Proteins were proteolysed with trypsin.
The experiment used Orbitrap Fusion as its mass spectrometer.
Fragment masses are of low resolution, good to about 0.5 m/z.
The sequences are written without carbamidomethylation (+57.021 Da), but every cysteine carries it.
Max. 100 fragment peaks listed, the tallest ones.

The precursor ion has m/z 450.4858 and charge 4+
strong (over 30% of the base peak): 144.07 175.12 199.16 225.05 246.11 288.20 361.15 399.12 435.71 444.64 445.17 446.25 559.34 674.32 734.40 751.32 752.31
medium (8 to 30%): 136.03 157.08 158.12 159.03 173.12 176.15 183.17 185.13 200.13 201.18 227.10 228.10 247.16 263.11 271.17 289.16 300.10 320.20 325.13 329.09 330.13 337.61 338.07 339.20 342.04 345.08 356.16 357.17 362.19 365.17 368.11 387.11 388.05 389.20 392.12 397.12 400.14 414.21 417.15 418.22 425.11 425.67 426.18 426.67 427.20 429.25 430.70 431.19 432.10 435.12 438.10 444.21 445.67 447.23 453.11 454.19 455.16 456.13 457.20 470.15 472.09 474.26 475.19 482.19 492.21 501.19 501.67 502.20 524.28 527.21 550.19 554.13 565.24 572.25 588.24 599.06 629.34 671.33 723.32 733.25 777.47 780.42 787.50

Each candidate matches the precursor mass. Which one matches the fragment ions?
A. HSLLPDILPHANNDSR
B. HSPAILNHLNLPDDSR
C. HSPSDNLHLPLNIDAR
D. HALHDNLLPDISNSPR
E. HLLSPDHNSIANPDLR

HSPSDNLHLPLNIDAR, candidate C. Matched b and y ions stand at 13 for A, 11 for B, 18 for C, 7 for D and 6 for E.

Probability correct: 99%
Ion assignments: 246.11 = y2+, 444.64 = b8++, 175.12 = y1+, 751.32 = b7+, 361.15 = y3+, 435.71 = b8-H2O++, 752.31 = b7+ iso1, 225.05 = b2+, 501.19 = b9++, 524.28 = b5+, 588.24 = y5+, 158.12 = y1-NH3+, 362.19 = y3+ iso1, 474.26 = y4+, 157.08 = y1-H2O+, 777.47 = b14++, 780.42 = y7-H2O+